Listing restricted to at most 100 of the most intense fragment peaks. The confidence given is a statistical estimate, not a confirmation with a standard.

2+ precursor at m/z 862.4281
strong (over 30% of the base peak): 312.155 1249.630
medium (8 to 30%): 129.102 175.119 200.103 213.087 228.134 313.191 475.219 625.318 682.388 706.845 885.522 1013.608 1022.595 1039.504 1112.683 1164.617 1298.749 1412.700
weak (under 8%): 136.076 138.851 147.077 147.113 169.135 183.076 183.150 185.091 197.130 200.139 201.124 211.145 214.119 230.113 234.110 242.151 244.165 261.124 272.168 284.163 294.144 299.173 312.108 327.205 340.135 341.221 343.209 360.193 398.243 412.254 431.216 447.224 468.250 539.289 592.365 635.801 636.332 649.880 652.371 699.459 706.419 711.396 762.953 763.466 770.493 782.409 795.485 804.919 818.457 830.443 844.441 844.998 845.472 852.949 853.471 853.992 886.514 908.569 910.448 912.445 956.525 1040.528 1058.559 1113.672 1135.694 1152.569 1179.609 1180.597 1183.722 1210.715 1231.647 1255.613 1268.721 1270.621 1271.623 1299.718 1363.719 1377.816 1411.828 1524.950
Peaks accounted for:
y11	1249.63
b3	312.16
y12	1412.70
b4	475.22
b2	213.09
y11^2	625.32
y12^2	706.85
y9	1039.50
y1-H2O	129.10
y8-NH3^2	447.22
b3-H2O	294.14
y1	147.11
a2	185.09
y8	910.45
y10	1152.57
internal-AGT	230.11
internal-PV-CO	169.14
y5	539.29
internal-PI-CO	183.15
y4	468.25
a3	284.16
internal-PV	197.13
Imm-Y	136.08
internal-PI	211.15
internal-YP	261.12
internal-LAG	242.15
internal-PVY	360.19
y6	652.37
y14^2	804.92
Best candidate: DPVYPIEEELAGTYK
Reliability: very high, 99%
Modifications: none
Molecular formula: C79H118N16O27
Error: +3.7 ppm
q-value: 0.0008
Precursor neutral mass: 1722.842 Da
Cleavage: one end was not made by the enzyme

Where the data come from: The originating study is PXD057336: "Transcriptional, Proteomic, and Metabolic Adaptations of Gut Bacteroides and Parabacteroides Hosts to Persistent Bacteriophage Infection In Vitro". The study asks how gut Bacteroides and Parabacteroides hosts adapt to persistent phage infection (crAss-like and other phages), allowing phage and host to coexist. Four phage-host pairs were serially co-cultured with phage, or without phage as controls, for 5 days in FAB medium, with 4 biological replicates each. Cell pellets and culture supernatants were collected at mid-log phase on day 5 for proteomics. Proteins were cut into peptides with trypsin. Mass spectrometer Orbitrap Exploris 480, fragmentation HCD.